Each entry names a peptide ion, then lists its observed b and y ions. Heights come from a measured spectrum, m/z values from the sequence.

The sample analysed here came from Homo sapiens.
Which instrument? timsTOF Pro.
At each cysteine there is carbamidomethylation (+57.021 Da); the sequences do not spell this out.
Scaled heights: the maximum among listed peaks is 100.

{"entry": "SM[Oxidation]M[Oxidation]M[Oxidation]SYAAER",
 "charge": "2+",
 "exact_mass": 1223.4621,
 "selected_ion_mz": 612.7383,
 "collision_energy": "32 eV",
 "mass": [235.075, 304.162, 382.110, 446.236, 529.146, 609.299, 696.331, 843.367, 990.402],
 "I": [39, 58, 22, 66, 7, 36, 100, 29, 33],
 "ion": ["b_2", "y_2", "b_3", "y_4", "b_4", "y_5", "y_6", "y_7", "y_8"]}

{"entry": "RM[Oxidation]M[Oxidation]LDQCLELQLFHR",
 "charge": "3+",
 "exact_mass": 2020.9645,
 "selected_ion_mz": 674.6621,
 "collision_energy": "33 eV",
 "mass": [312.178, 340.149, 404.178, 451.179, 459.246, 484.193, 528.303, 540.735, 564.263, 572.330, 605.257, 608.319, 679.290, 700.389, 725.828, 782.370, 807.349, 813.473, 924.434, 942.516, 967.379, 1055.600, 1080.464, 1215.630],
 "I": [34, 100, 39, 33, 59, 36, 29, 39, 18, 55, 42, 34, 72, 82, 41, 24, 75, 48, 32, 41, 28, 20, 26, 24],
 "ion": ["y_2", "b_5²⁺", "b_6²⁺", "b_3", "y_3", "b_7²⁺", "y_8²⁺", "b_8²⁺", "b_4", "y_4", "b_9²⁺", "y_9²⁺", "b_5", "y_5", "b_11²⁺", "b_12²⁺", "b_6", "y_6", "b_14²⁺", "y_7", "b_7", "y_8", "b_8", "y_9"]}

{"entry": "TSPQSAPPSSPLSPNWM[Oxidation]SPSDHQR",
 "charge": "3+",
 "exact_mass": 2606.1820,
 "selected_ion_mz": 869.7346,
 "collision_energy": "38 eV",
 "mass": [370.178, 414.198, 555.263, 1053.987, 1097.503, 1237.606],
 "I": [95, 100, 72, 54, 93, 98],
 "ion": ["y_6²⁺", "b_4", "y_4", "y_19²⁺", "y_20²⁺", "b_13"]}

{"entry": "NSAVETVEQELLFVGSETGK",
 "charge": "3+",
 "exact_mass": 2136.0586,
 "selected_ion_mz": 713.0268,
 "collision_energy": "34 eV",
 "mass": [202.082, 273.119, 305.182, 372.188, 501.230, 521.257, 578.278, 602.278, 677.346, 701.346, 824.415, 830.389, 937.499, 958.448, 1050.583, 1087.490, 1179.626, 1200.574, 1313.658],
 "I": [11, 34, 23, 25, 32, 42, 100, 15, 34, 28, 15, 25, 45, 5, 10, 5, 10, 14, 17],
 "ion": ["b_2", "b_3", "y_3", "b_4", "b_5", "y_5", "y_6", "b_6", "y_7", "b_7", "y_8", "b_8", "y_9", "b_9", "y_10", "b_10", "y_11", "b_11", "b_12"]}

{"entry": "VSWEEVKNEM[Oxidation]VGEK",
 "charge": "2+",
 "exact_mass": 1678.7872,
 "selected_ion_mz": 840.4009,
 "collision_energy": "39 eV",
 "mass": [276.155, 333.177, 373.187, 432.245, 502.230, 579.281, 631.272, 708.323, 730.341, 822.366, 858.436, 950.461, 972.479, 1049.530, 1101.521, 1178.572, 1347.625],
 "I": [35, 54, 56, 89, 46, 33, 89, 100, 57, 19, 20, 84, 30, 63, 20, 20, 30],
 "ion": ["y_2", "y_3", "b_3", "y_4", "b_4", "y_5", "b_5", "y_6", "b_6", "y_7", "b_7", "y_8", "b_8", "y_9", "b_9", "y_10", "b_11"]}

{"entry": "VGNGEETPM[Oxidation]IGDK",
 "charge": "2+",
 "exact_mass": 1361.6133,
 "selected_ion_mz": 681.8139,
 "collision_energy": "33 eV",
 "mass": [262.140, 271.140, 319.161, 432.245, 457.204, 586.247, 676.333, 777.381, 906.424, 1035.466, 1092.488, 1206.531],
 "I": [55, 51, 65, 47, 69, 100, 64, 92, 59, 13, 22, 44],
 "ion": ["y_2", "b_3", "y_3", "y_4", "b_5", "b_6", "y_6", "y_7", "y_8", "y_9", "y_10", "y_11"]}

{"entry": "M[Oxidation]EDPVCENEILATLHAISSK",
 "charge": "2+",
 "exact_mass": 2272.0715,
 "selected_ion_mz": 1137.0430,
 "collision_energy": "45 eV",
 "mass": [277.085, 321.177, 392.112, 434.261, 505.298, 588.233, 642.357, 748.264, 755.441, 856.489, 927.526, 991.350, 1040.610, 1120.392, 1233.476, 1417.597, 1685.853],
 "I": [72, 95, 81, 72, 35, 51, 100, 58, 70, 18, 66, 34, 35, 12, 14, 59, 45],
 "ion": ["b_2", "y_3", "b_3", "y_4", "y_5", "b_5", "y_6", "b_6", "y_7", "y_8", "y_9", "b_8", "y_10", "b_9", "b_10", "b_12", "y_15"]}

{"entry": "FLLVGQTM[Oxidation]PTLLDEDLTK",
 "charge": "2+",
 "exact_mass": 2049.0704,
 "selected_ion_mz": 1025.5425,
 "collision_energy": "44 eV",
 "mass": [248.160, 261.160, 361.245, 374.244, 473.312, 476.271, 530.334, 605.314, 658.392, 720.341, 759.440, 833.425, 906.475, 946.509, 1003.528, 1047.557, 1104.576, 1144.610, 1291.645, 1392.693, 1445.771, 1520.751, 1577.773, 1676.841],
 "I": [49, 39, 34, 100, 57, 68, 45, 48, 84, 81, 60, 46, 36, 47, 19, 21, 42, 68, 56, 15, 42, 24, 38, 19],
 "ion": ["y_2", "b_2", "y_3", "b_3", "b_4", "y_4", "b_5", "y_5", "b_6", "y_6", "b_7", "y_7", "b_8", "y_8", "b_9", "y_9", "b_10", "y_10", "y_11", "y_12", "b_13", "y_13", "y_14", "y_15"]}

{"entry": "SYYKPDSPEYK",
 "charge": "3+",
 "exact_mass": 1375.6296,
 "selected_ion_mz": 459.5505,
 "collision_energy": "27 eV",
 "mass": [251.103, 310.176, 312.155, 418.195, 439.219, 482.243, 536.271, 563.774, 623.304, 645.306, 738.330, 754.341, 835.383, 963.478],
 "I": [18, 68, 23, 63, 51, 64, 93, 56, 100, 87, 20, 8, 60, 10],
 "ion": ["b_2", "y_2", "y_5²⁺", "y_7²⁺", "y_3", "y_8²⁺", "y_4", "y_9²⁺", "y_5", "y_10²⁺", "y_6", "b_6", "y_7", "y_8"]}

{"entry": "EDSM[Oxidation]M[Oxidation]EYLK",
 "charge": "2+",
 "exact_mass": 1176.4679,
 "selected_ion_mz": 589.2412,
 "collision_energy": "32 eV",
 "mass": [245.077, 260.197, 332.109, 423.260, 479.144, 552.303, 699.338, 755.222, 846.374, 918.286, 933.406],
 "I": [48, 36, 41, 48, 31, 58, 100, 32, 19, 26, 15],
 "ion": ["b_2", "y_2", "b_3", "y_3", "b_4", "y_4", "y_5", "b_6", "y_6", "b_7", "y_7"]}

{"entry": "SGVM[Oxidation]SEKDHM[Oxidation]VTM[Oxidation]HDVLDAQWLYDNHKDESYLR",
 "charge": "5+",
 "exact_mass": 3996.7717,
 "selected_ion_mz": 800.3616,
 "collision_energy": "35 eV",
 "mass": [244.129, 391.165, 455.735, 494.214, 524.265, 538.298, 567.731, 581.286, 617.266, 638.799, 667.341, 720.331, 735.334, 741.307, 776.873, 782.368, 809.837, 850.361, 867.350, 869.913, 910.463, 916.884, 933.942, 969.461, 973.426, 987.420, 1026.974, 1030.940, 1047.522, 1066.458, 1083.516, 1130.488, 1133.050, 1161.565, 1233.524, 1276.592, 1280.069],
 "I": [33, 23, 37, 42, 46, 36, 51, 44, 50, 35, 42, 32, 21, 52, 25, 100, 33, 23, 23, 85, 29, 11, 18, 6, 26, 28, 31, 23, 18, 35, 29, 15, 45, 36, 5, 14, 14],
 "ion": ["b_3", "b_4", "y_7²⁺", "b_9²⁺", "y_8²⁺", "y_4", "b_10²⁺", "y_9²⁺", "b_11²⁺", "y_10²⁺", "y_5", "y_11²⁺", "b_7", "b_13²⁺", "y_12²⁺", "y_6", "b_14²⁺", "b_8", "b_15²⁺", "y_13²⁺", "y_7", "b_16²⁺", "y_14²⁺", "y_15²⁺", "b_17²⁺", "b_9", "y_16²⁺", "b_18²⁺", "y_8", "b_19²⁺", "y_17²⁺", "b_20²⁺", "y_18²⁺", "y_9", "b_11", "y_10", "b_22²⁺"]}

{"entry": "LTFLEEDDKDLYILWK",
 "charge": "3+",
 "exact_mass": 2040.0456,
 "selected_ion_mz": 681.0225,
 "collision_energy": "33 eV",
 "mass": [333.192, 446.276, 475.292, 559.360, 654.845, 719.367, 722.424, 783.888, 835.508, 840.430, 913.964, 950.535, 964.488, 1078.630, 1308.683],
 "I": [95, 60, 42, 63, 100, 66, 11, 27, 25, 40, 88, 85, 53, 33, 27],
 "ion": ["y_2", "y_3", "b_4", "y_4", "y_10²⁺", "y_11²⁺", "y_5", "y_12²⁺", "y_6", "y_13²⁺", "y_14²⁺", "y_7", "y_15²⁺", "y_8", "y_10"]}

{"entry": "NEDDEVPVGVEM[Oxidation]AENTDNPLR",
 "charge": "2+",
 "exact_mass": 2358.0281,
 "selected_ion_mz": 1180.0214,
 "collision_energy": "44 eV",
 "mass": [385.256, 474.147, 499.299, 603.189, 614.326, 702.258, 799.310, 829.416, 898.379, 1054.469, 1305.574, 1461.664, 1657.785],
 "I": [67, 45, 41, 64, 62, 100, 73, 59, 42, 43, 17, 23, 26],
 "ion": ["y_3", "b_4", "y_4", "b_5", "y_5", "b_6", "b_7", "y_7", "b_8", "b_10", "y_11", "y_13", "y_15"]}